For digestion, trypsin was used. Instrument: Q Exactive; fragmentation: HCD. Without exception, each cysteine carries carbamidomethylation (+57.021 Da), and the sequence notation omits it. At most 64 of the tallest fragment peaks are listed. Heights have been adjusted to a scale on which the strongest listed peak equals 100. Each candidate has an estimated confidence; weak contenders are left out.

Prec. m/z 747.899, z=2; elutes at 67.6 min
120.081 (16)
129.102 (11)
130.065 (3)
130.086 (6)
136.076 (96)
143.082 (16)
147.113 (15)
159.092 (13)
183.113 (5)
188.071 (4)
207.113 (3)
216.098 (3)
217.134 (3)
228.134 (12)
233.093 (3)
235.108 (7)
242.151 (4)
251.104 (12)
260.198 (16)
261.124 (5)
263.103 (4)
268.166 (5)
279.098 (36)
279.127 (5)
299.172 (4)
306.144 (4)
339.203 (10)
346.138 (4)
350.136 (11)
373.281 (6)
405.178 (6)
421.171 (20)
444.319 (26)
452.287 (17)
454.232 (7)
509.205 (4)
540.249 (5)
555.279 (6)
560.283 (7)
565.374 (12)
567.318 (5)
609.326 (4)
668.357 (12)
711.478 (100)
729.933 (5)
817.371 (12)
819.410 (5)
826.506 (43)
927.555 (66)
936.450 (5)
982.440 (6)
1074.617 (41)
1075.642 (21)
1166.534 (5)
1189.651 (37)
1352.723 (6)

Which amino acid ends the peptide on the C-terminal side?
The residue is lysine (K).

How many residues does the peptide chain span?
The peptide is 14 residues long.

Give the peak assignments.
120.081 Imm-F, 129.102 y1-H2O, 130.086 y1-NH3, 136.076 Imm-Y, 143.082 b2, 147.113 y1, 207.113 internal AY-CO, 235.108 internal AY, 242.151 internal AVA, 251.104 internal YD-CO, 260.198 y2, 263.103 internal DF, 268.166 internal PAV, 279.098 internal YD, 306.144 b3, 339.203 internal PAVA, 350.136 internal AYD, 373.281 y3, 421.171 b4, 444.319 y4, 452.287 internal PAVAI, 565.374 internal PAVAII, 711.478 y7, 826.506 y8, 927.555 y9, 1074.617 y10, 1189.651 y11, 1352.723 y12

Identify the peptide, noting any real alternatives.
AAYDFTDPAVAIIK
Assignment confidence: secure
Competing matches: -

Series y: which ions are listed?
y1, y2, y3, y4, y7, y8, y9, y10, y11 and y12.

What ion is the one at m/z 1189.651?
Ion y11 is the peak at m/z 1189.651: the last 11 residues (DFTDPAVAIIK), charge 1+.